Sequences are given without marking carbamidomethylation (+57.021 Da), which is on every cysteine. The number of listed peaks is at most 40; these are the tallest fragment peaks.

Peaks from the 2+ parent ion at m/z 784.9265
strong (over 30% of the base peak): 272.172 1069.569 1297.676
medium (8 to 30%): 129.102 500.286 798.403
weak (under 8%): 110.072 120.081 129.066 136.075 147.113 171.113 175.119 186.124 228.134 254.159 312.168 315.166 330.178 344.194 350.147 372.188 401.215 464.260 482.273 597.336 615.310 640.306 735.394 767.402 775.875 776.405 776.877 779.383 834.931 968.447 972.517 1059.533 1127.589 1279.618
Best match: VAGSGKPPIFEVDPR (confidence 99%)
Modified residues: none
Elemental formula: C71H113N19O21
Precursor mass error: +1.7 ppm
Bonds covered: 10 of 14
Taxon: Homo sapiens
Residues the ladder does not order: P8-F10, E11-D13
Fragment annotation:
| m/z | ion |
|---|---|
| 175.119 | y1 |
| 272.172 | y2 |
| 615.310 | y5 |
| 972.517 | y8 |
| 1069.569 | y9 |
| 735.394 | y14++ |
| 171.113 | b2 |
| 228.134 | b3 |
| 315.166 | b4 |
| 372.188 | b5 |
| 500.286 | b6 |
| 597.336 | b7 |
| 1297.676 | b13 |
| 482.273 | b6-H2O |
| 344.194 | a5 |
| 776.405 | precursor-NH3++ |
| 129.066 | internal AG |
| 186.124 | internal GK |
| 330.178 | internal GSGK |
| 120.081 | imm(F) |

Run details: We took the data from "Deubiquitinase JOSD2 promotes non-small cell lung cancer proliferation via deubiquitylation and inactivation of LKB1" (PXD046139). Species: Homo sapiens. Recorded for this sample: material: cell lysate affinity pull-down. Proteins were digested with trypsin. MS2 spectra: HCD, acquired on Q Exactive Plus.